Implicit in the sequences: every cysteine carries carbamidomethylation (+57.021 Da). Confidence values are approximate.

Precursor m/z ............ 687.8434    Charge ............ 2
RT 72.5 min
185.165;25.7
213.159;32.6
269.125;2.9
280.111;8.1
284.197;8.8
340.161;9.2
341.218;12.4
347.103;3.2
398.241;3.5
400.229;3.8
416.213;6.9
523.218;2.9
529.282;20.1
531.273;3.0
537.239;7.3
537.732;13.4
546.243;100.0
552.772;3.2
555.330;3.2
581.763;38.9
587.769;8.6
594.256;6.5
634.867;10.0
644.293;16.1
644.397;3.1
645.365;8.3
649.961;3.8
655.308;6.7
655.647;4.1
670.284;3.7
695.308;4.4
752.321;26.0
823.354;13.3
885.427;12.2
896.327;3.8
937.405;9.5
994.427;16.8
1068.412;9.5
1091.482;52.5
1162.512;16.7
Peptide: LVAPGNAGTACSEK
Reliability: 99%
Modified residues: only the fixed ones
Elemental formula: C56H95N17O21S
Calculated monoisotopic mass: 1373.6609 Da
Precursor mass error: +8.2 ppm
Share of listed intensity explained: 71%
Bonds covered: 9 of 13
Protein: Trifunctional purine biosynthetic protein adenosine-3 (GART, P22102)
Location: 31-44
Protein's organism: Homo sapiens
Measured neutral mass: 1373.672 Da
Residues whose order the peaks leave open: L1-V2, C11-K14
Interpreted peaks: 523.218 y4, 594.256 y5, 695.308 y6, 752.321 y7, 823.354 y8, 937.405 y9, 994.427 y10, 1091.482 y11, 546.243 y11²⁺, 1162.512 y12, 581.763 y12²⁺, 213.159 b2, 284.197 b3, 537.239 y11-H2O²⁺, 537.732 y11-NH3²⁺, 185.165 a2, 269.125 internal PGN, 340.161 internal APGN

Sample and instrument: The sample was prepared from Homo sapiens. Recorded for this sample: material: cell lysate tryptic digest; method: 1D RP UHPLC-MS/MS, 480 min gradient. Method used for fragmentation: HCD.